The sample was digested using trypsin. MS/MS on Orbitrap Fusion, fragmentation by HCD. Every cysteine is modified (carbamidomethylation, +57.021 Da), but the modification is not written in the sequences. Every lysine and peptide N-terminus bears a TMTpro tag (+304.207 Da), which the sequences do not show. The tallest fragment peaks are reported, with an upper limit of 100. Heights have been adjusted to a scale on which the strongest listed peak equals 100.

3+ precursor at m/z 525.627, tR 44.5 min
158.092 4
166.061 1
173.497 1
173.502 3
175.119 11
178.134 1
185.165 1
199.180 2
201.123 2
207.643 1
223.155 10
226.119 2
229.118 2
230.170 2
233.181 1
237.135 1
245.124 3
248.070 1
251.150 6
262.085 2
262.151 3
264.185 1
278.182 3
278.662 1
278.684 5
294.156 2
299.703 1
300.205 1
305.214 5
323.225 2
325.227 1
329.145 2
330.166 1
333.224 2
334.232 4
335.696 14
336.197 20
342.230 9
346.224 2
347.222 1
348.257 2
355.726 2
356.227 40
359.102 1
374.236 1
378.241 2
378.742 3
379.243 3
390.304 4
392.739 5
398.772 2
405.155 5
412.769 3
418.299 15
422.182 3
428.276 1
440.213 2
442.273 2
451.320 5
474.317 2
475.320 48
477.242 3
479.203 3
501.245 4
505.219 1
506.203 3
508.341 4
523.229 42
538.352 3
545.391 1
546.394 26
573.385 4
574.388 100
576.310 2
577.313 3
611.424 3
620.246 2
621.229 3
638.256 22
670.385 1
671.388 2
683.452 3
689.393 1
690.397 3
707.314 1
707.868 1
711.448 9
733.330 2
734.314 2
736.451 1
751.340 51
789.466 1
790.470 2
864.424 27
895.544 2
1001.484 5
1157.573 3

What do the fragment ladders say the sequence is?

Neutral precursor mass: 1573.859 Da, from m/z 525.627 at charge 3+.

From the C-terminus, the y series, with water plus one proton (19.018) as its origin:
y1 175.119: +156.101 = R
y2 262.151: +87.032 = S
y3 422.182: +160.031 = C(+57.02)
y4 523.229: +101.047 = T
y5 638.256: +115.027 = D
y6 751.340: +113.084 = L/I
y7 864.424: +113.084 = L/I
y8 1001.484: +137.060 = H
y? 1157.573: +156.089 = a gap that fits R, or G + V (order open)
How far from the last y ion to MH+? 417.29 = L/I with the terminal +304.21

b series, N-terminal end first, starting from the mass of a proton (1.007):
b1 418.299: +417.292 = L/I with the terminal +304.21
b2 475.320: +57.021 = G
b3 574.388: +99.068 = V
b4 711.448: +137.060 = H

We match the spectrum to LGVHILDTCSR, calculated mass 1573.857 Da. These steps cannot tell L from I.

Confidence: 99%
Annotation: 158.092 y1-NH3+ | 175.119 y1+ | 201.123 internal LD-CO | 223.155 internal HI-CO | 229.118 internal LD | 237.135 internal VH | 245.124 y2-NH3+ | 248.070 internal CS | 251.150 internal HI | 262.085 internal TC | 262.151 y2+ | 294.156 internal GVH | 305.214 whole tag | 330.166 internal LDT | 347.222 b4-H2O++ | 356.227 b4++ | 390.304 a1+ | 405.155 y3-NH3+ | 412.769 b5++ | 418.299 b1+ | 422.182 y3+ | 475.320 b2+ | 501.245 y8++ | 505.219 y4-H2O+ | 506.203 y4-NH3+ | 523.229 y4+ | 546.394 a3+ | 574.388 b3+ | 620.246 y5-H2O+ | 621.229 y5-NH3+ | 638.256 y5+ | 683.452 a4+ | 711.448 b4+ | 733.330 y6-H2O+ | 734.314 y6-NH3+ | 751.340 y6+ | 864.424 y7+ | 1001.484 y8+ | 1157.573 y10+
Looks chimeric with: IHDIVLVGGSTR (3+, m/z 524.31): 477.242 y5+ | 576.310 y6+ | 670.385 b3+ | 689.393 y7+